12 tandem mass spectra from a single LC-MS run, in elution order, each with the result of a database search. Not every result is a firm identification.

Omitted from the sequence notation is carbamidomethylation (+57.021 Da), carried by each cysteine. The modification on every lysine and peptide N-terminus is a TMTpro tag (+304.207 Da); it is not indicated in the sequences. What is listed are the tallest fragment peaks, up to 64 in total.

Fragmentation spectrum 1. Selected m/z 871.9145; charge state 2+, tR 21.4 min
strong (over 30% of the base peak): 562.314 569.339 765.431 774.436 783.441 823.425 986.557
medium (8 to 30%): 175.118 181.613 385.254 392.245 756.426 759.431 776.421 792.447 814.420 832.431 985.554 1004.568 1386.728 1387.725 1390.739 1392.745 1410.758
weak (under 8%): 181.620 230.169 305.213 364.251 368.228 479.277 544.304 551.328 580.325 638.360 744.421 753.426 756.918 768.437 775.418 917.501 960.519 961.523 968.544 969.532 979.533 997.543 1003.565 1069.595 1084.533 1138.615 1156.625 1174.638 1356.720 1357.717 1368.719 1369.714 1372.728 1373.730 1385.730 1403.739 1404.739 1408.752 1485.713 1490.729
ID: SST[Phospho]PLHS[Phospho]PSPIR
ID confidence: high, 95%
PTMs: phosphorylation on T3 and phosphorylation on S7
Chemical formula: C63[13C]7H118N18[15N]2O27P2
Cleavages seen: 5 of 11
Ion assignments: {"175.12": "y1", "385.25": "y3", "569.34": "y5", "392.25": "b1", "479.28": "b2", "368.23": "y3-17", "551.33": "y5-18", "638.36": "y6-98", "775.42": "y7-98", "985.55": "y9-98", "562.31": "b3-98", "364.25": "a1", "305.21": "whole tag"}

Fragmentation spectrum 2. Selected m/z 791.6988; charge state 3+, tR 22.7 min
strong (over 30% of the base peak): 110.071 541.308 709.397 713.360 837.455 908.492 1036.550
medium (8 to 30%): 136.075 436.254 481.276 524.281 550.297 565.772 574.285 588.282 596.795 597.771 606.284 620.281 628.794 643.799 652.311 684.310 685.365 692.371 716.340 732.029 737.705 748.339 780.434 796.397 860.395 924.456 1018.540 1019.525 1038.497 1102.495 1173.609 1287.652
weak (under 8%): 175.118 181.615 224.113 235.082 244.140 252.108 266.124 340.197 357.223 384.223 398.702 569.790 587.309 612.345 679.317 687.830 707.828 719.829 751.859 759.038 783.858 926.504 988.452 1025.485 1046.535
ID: MNYM[Oxidation]QNHQAGAPAPSLS[Phospho]R
ID confidence: high, 95%
PTMs: oxidation on M4 and phosphorylation on S17
Chemical formula: C90[13C]7H155N28[15N]2O33PS2
Cleavages seen: 12 of 17
Ion assignments: {"175.12": "y1", "436.25": "b1", "550.30": "b2", "713.36": "b3", "860.40": "b4", "988.45": "b5", "1102.50": "b6", "620.28": "b7^2", "684.31": "b8^2", "719.83": "b9^2", "748.34": "b10^2", "783.86": "b11^2", "244.14": "y2-98", "357.22": "y3-98", "541.31": "y5-98", "612.35": "y6-98", "709.40": "y7-98", "780.43": "y8-98", "837.46": "y9-98", "908.49": "y10-98", "1036.55": "y11-98", "1173.61": "y12-98", "587.31": "y12-98^2", "1287.65": "y13-98", "796.40": "b4-64", "924.46": "b5-64", "1038.50": "b6-64", "685.37": "a3", "759.04": "prec-98^3", "224.11": "internal-NH-28", "252.11": "internal-NH", "266.12": "internal-HQ", "110.07": "imm H", "136.08": "imm Y"}

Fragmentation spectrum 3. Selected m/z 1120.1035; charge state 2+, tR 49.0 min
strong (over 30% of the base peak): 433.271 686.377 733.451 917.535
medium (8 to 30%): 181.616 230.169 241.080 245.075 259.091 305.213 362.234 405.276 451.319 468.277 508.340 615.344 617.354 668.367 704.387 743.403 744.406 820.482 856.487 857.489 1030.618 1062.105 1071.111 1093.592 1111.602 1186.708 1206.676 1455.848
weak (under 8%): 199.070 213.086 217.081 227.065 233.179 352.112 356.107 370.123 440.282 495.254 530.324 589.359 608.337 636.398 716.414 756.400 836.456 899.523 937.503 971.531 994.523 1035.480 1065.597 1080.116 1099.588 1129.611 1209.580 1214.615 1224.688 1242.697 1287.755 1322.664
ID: GAPSS[Phospho]PATGVLPSPQGK
ID confidence: very high, 98%
PTMs: phosphorylation on S5
Chemical formula: C83[13C]14H162N21[15N]4O32P
Cleavages seen: 14 of 16
Ion assignments: {"451.32": "y1", "508.34": "y2", "636.40": "y3", "733.45": "y4", "820.48": "y5", "917.54": "y6", "1030.62": "y7", "1186.71": "y9", "1287.76": "y10", "1455.85": "y12", "362.23": "b1", "433.27": "b2", "530.32": "b3", "617.35": "b4", "1209.58": "b10", "1322.66": "b11", "899.52": "y6-18", "686.38": "b5-98", "1035.48": "b8-18", "1224.69": "b11-98", "405.28": "a2", "589.36": "a4", "1071.11": "prec-98^2", "305.21": "whole tag"}

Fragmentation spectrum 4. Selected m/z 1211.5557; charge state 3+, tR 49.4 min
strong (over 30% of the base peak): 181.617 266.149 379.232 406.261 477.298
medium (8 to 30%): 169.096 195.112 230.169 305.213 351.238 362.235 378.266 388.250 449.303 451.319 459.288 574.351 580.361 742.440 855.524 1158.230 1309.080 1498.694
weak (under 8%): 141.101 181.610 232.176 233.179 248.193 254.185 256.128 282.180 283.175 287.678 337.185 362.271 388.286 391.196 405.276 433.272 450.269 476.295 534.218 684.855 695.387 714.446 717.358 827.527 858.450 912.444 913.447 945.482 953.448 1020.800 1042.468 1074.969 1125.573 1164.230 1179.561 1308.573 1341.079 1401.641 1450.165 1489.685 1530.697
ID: TAPPALPT[Phospho]GYDSEEEEESRPM[Oxidation]SYDEK
ID confidence: very low, 25%
Close rivals: TAPPALPTGYDS[Phospho]EEEEESRPM[Oxidation]SYDEK [very low, 25%]; TAPPALPTGYDSEEEEES[Phospho]RPM[Oxidation]SYDEK [very low, 25%]; TAPPALPTGY[Phospho]DSEEEEESRPM[Oxidation]SYDEK [very low, 15%]
Ion assignments, assuming the first: {"451.32": "y1", "580.36": "y2", "695.39": "y3", "858.45": "y4", "945.48": "y5", "406.26": "b1", "477.30": "b2", "574.35": "b3", "742.44": "b5", "855.52": "b6", "1125.57": "y7-64", "459.29": "b2-18", "378.27": "a1", "449.30": "a2", "714.45": "a5", "827.53": "a6", "141.10": "internal-AP-28", "169.10": "internal-AP", "195.11": "internal-PP", "266.15": "internal-APP", "282.18": "internal-PAL", "337.19": "internal-APPA", "379.23": "internal-PPAL", "305.21": "whole tag"}

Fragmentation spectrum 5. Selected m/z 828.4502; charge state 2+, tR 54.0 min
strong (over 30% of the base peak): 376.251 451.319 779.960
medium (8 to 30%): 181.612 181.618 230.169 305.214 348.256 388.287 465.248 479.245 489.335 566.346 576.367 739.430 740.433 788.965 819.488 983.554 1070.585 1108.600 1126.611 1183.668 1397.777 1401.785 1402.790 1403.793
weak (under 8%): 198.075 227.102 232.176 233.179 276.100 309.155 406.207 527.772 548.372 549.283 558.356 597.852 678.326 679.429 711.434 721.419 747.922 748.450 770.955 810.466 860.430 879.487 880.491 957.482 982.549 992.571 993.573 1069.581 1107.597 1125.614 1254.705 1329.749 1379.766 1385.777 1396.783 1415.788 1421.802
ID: ALSYAS[Phospho]LDK
ID confidence: very high, 99%
PTMs: phosphorylation on S6
Chemical formula: C59[13C]14H121N12[15N]4O24P
Cleavages seen: 8 of 8
Ion assignments: {"451.32": "y1", "566.35": "y2", "679.43": "y3", "376.25": "b1", "489.34": "b2", "576.37": "b3", "739.43": "b4", "810.47": "b5", "748.45": "y4-98", "819.49": "y5-98", "982.55": "y6-98", "1069.58": "y7-98", "558.36": "b3-18", "721.42": "b4-18", "879.49": "b6-98", "992.57": "b7-98", "1107.60": "b8-98", "348.26": "a1", "548.37": "a3", "711.43": "a4", "305.21": "whole tag"}

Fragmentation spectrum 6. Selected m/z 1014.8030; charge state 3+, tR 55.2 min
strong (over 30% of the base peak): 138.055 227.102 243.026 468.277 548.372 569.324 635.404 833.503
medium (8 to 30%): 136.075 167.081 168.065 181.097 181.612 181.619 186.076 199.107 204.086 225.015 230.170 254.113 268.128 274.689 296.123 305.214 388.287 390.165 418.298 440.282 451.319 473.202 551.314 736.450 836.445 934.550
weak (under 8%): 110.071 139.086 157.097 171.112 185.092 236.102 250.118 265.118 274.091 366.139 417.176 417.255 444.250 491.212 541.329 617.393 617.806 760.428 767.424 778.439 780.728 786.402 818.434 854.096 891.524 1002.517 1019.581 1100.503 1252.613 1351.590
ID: YTPTS[Phospho]PSYS[Phospho]PSSPEYTPTSPK
ID confidence: very low, 35%
Close rivals: YTPTS[Phospho]PSYSPSS[Phospho]PEYTPTSPK [very low, 25%]; YTPTS[Phospho]PS[Phospho]YSPSSPEYTPTSPK [very low, 15%]; YTPTS[Phospho]PSYSPS[Phospho]SPEYTPTSPK [very low, 5%]
Ion assignments, assuming the first: {"451.32": "y1", "548.37": "y2", "274.69": "y2^2", "635.40": "y3", "736.45": "y4", "833.50": "y5", "417.26": "y5^2", "934.55": "y6", "468.28": "b1", "569.32": "b2", "767.42": "b4", "617.39": "y3-18", "551.31": "b2-18", "836.45": "b5-98", "1100.50": "b7-18", "440.28": "a1", "541.33": "a2", "157.10": "internal-PS-28", "167.08": "internal-PS-18", "171.11": "internal-TP-28", "181.10": "internal-TP-18", "185.09": "internal-PS", "199.11": "internal-TP", "227.10": "internal-PE", "265.12": "internal-YT", "390.17": "internal-PEY", "491.21": "internal-PEYT", "136.08": "imm Y", "305.21": "whole tag"}

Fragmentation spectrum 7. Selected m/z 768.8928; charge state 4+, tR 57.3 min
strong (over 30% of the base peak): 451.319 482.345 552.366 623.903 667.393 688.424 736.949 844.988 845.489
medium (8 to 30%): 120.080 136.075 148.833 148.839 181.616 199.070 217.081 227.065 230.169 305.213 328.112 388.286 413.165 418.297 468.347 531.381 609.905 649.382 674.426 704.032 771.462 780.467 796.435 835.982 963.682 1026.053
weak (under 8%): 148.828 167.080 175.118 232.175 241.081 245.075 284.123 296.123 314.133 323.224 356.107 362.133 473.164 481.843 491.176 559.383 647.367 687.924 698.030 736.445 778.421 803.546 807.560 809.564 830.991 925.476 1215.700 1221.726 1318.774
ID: LLKPGEEPSEYT[Phospho]DEEDTK
ID confidence: low, 45%
Close rivals: LLKPGEEPSEY[Phospho]TDEEDTK [low, 40%]; LLKPGEEPS[Phospho]EYTDEEDTK [very low, 10%]
Ion assignments, assuming the first: {"451.32": "y1", "552.37": "y2", "667.39": "y3", "796.44": "y4", "925.48": "y5", "418.30": "b1", "531.38": "b2", "963.68": "b3", "482.35": "b3^2", "559.38": "b5^2", "623.90": "b6^2", "688.42": "b7^2", "736.95": "b8^2", "780.47": "b9^2", "844.99": "b10^2", "649.38": "y3-18", "778.42": "y4-18", "771.46": "b9-18^2", "835.98": "b10-18^2", "199.07": "internal-SE-18", "217.08": "internal-SE", "227.07": "internal-DE-18", "245.08": "internal-DE", "284.12": "internal-PGE", "296.12": "internal-EPS-18", "314.13": "internal-EPS", "413.17": "internal-PGEE", "136.08": "imm Y", "305.21": "whole tag", "845.49": "b10^2 iso1"}

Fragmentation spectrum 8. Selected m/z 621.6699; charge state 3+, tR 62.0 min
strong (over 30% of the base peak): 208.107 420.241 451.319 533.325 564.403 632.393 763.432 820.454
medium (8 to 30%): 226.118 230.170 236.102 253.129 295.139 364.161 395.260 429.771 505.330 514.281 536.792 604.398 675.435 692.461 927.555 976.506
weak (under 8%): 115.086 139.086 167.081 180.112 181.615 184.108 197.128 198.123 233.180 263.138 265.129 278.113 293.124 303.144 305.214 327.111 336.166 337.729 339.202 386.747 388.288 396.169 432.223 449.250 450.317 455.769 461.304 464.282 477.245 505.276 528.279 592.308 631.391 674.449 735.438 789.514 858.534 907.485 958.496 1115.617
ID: DLVMGSS[Phospho]PQLK
ID confidence: very high, 99%
PTMs: phosphorylation on S7
Chemical formula: C66[13C]14H138N15[15N]4O26PS
Cleavages seen: 10 of 10
Ion assignments: {"451.32": "y1", "564.40": "y2", "692.46": "y3", "789.51": "y4", "395.26": "y4^2", "420.24": "b1", "533.33": "b2", "632.39": "b3", "763.43": "b4", "820.45": "b5", "907.49": "b6", "674.45": "y3-18", "675.44": "y3-17", "386.75": "y4-17^2", "858.53": "y5-98", "429.77": "y5-98^2", "976.51": "b7-98", "505.33": "a2", "604.40": "a3", "735.44": "a4", "198.12": "internal-PQ-28", "226.12": "internal-PQ", "339.20": "internal-PQL", "305.21": "whole tag"}

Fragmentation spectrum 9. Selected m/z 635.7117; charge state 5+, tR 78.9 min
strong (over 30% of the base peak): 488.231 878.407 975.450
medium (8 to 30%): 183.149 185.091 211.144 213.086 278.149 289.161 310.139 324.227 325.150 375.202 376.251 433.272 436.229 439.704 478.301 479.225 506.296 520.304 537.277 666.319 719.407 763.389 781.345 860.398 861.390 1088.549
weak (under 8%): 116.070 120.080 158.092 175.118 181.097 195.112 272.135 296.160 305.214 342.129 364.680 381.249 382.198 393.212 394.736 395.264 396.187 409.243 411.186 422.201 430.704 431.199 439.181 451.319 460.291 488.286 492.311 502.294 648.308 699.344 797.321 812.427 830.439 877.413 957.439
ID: AGSNEDPILAPSGT[Phospho]PPPTIPPDETFGGR
ID confidence: low, 60%
Close rivals: AGSNEDPILAPS[Phospho]GTPPPTIPPDETFGGR [very low, 25%]; AGSNEDPILAPSGTPPPT[Phospho]IPPDETFGGR [very low, 10%]
Ion assignments, assuming the first: {"175.12": "y1", "289.16": "y3", "436.23": "y4", "537.28": "y5", "666.32": "y6", "781.35": "y7", "439.70": "y8^2", "975.45": "y9", "488.23": "y9^2", "376.25": "b1", "433.27": "b2", "520.30": "b3", "763.39": "b5", "878.41": "b6", "1088.55": "b8", "158.09": "y1-17", "272.14": "y3-17", "648.31": "y6-18", "325.15": "y6-17^2", "957.44": "y9-18", "479.23": "y9-18^2", "502.29": "b3-18", "860.40": "b6-18", "861.39": "b6-17", "492.31": "a3", "183.15": "internal-PI-28", "185.09": "internal-PS", "195.11": "internal-PP", "211.14": "internal-PI", "213.09": "internal-DP", "278.15": "internal-PPT-18", "296.16": "internal-PPT", "310.14": "internal-PPD", "324.23": "internal-PIL", "342.13": "internal-EDP", "393.21": "internal-PPPT", "395.26": "internal-PILA", "409.24": "internal-PPTI", "439.18": "internal-PPDE", "506.30": "internal-PPPTI", "120.08": "imm F", "305.21": "whole tag"}

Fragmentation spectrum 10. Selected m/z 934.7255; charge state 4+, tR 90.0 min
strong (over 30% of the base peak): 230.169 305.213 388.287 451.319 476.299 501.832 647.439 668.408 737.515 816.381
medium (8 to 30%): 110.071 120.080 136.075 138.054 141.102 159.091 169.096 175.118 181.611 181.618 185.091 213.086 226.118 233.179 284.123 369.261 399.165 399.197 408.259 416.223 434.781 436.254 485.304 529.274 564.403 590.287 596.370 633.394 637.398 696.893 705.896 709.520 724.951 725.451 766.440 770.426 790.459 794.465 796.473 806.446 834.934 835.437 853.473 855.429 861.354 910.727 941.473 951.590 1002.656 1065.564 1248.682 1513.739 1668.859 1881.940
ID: MKT[Phospho]PADTGFAFPDWAYKPESSPGSR
ID confidence: high, 85%
Close rivals: MKTPADT[Phospho]GFAFPDWAYKPESSPGSR [very low, 5%]
PTMs: phosphorylation on T3
Chemical formula: C148[13C]21H255N34[15N]6O50PS
Cleavages seen: 8 of 24
Ion assignments, assuming the first: {"175.12": "y1", "416.22": "y4", "590.29": "y6", "816.38": "y8", "1248.68": "y9", "1668.86": "y12", "834.93": "y12^2", "436.25": "b1", "434.78": "b2^2", "399.20": "y4-17", "951.59": "b3-98", "476.30": "b3-98^2", "696.89": "b8-98^2", "770.43": "b9-98^2", "408.26": "a1", "284.12": "internal-PAD", "399.17": "internal-PDW", "1065.56": "internal-PDWAYK", "120.08": "imm F", "136.08": "imm Y", "159.09": "imm W", "305.21": "whole tag", "835.44": "y12^2 iso1"}

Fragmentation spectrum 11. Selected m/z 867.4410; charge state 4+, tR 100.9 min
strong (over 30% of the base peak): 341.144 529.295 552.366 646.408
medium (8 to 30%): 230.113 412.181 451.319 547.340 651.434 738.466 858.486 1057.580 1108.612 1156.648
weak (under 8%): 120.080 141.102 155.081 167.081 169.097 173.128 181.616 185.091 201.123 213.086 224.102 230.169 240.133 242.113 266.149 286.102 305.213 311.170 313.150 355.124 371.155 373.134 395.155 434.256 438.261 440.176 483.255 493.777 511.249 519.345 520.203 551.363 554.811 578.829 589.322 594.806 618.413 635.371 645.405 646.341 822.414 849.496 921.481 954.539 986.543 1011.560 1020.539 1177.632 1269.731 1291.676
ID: ELVPDQAVISDSTFSLANS[Phospho]PGSESVTK
ID confidence: very high, 99%
PTMs: phosphorylation on S19
Chemical formula: C135[13C]14H243N32[15N]4O55P
Cleavages seen: 15 of 26
Ion assignments: {"451.32": "y1", "552.37": "y2", "651.43": "y3", "738.47": "y4", "954.54": "y6", "1011.56": "y7", "1108.61": "y8", "554.81": "y8^2", "434.26": "b1", "547.34": "b2", "646.41": "b3", "858.49": "b5", "986.54": "b6", "1057.58": "b7", "1156.65": "b8", "1269.73": "b9", "849.50": "y5-18", "1177.63": "y9-98", "589.32": "y9-98^2", "1291.68": "y10-98", "646.34": "y10-98^2", "519.35": "a2", "618.41": "a3", "155.08": "internal-PG", "173.13": "internal-IS-28", "185.09": "internal-PD-28", "201.12": "internal-IS", "213.09": "internal-PD", "224.10": "internal-PGS-18", "242.11": "internal-PGS", "341.14": "internal-PDQ", "371.16": "internal-PGSE", "412.18": "internal-PDQA", "511.25": "internal-PDQAV", "120.08": "imm F", "305.21": "whole tag"}

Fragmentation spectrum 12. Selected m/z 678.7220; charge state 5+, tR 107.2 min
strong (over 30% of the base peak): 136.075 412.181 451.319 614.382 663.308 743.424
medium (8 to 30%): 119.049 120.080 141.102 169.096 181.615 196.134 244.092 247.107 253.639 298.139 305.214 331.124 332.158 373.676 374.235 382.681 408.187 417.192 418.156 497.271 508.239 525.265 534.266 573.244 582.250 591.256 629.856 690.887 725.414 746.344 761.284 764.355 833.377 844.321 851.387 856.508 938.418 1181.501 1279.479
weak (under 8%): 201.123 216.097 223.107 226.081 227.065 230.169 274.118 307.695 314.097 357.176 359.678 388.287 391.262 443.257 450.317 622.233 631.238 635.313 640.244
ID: S[Phospho]CETSSQDLGFSYYPAENLIEYK
ID confidence: very high, 99%
PTMs: phosphorylation on S1
Chemical formula: C135[13C]14H224N29[15N]4O52PS
Cleavages seen: 7 of 22
Ion assignments: {"451.32": "y1", "614.38": "y2", "307.70": "y2^2", "743.42": "y3", "856.51": "y4", "690.89": "y9^2", "761.28": "b3", "1279.48": "b8", "725.41": "y3-18", "534.27": "b2-98", "663.31": "b3-98", "764.36": "b4-98", "844.32": "b4-18", "851.39": "b5-98", "938.42": "b6-98", "1181.50": "b8-98", "141.10": "internal-PA-28", "169.10": "internal-PA", "216.10": "internal-SQ", "244.09": "internal-QD", "298.14": "internal-PAE", "331.12": "internal-SQD", "332.16": "internal-YPA", "357.18": "internal-QDL", "412.18": "internal-PAEN", "418.16": "internal-SSQD", "525.27": "internal-PAENL", "120.08": "imm F", "136.08": "imm Y", "305.21": "whole tag"}

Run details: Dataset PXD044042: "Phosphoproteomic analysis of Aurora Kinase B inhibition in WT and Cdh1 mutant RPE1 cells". Source organism: Homo sapiens. Sample details: strain: RPE1; material: cells; tmt mix: wild type and Cdh1 mutant, barasertib and untreated. The digestion used trypsin. Fragmentation: HCD; instrument: Orbitrap Eclipse.